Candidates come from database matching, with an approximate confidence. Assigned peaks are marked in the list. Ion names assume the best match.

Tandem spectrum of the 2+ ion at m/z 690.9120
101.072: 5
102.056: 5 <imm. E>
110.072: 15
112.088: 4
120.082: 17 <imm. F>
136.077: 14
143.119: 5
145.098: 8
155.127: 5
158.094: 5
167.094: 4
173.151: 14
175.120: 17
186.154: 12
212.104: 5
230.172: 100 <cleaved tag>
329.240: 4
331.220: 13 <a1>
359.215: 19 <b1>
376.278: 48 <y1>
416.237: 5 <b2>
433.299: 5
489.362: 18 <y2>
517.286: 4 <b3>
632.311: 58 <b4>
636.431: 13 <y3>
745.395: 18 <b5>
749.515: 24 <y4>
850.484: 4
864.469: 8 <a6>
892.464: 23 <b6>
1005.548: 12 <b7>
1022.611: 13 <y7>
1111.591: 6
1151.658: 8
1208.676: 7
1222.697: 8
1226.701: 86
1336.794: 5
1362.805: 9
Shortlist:
1. [TMT6plex]-EGTDLFLK[TMT6plex]	99%
Mods: a TMT 6/10/11-plex tag on the N-terminus and a TMT 6/10/11-plex tag on K8 | Monoisotopic mass: 1379.8066 Da | Mass error: +2.1 ppm | Intensity explained: 61% | Bond coverage: 7 of 7 | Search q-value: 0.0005 | Source protein: Small ribosomal subunit protein uS4 (rpsD, Q0K644) | Protein positions: 15-22 | Observed mass: 1379.809 Da | Residues the ladder does not order: none

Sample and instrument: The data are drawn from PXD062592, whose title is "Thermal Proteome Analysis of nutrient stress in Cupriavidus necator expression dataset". Organism of origin: Cupriavidus necator H16. Experimental condition: strain: H16; material: cells. Digestion protease: trypsin. Note that the instrument was Q Exactive. Note that fragments of known charge are reported as if singly charged.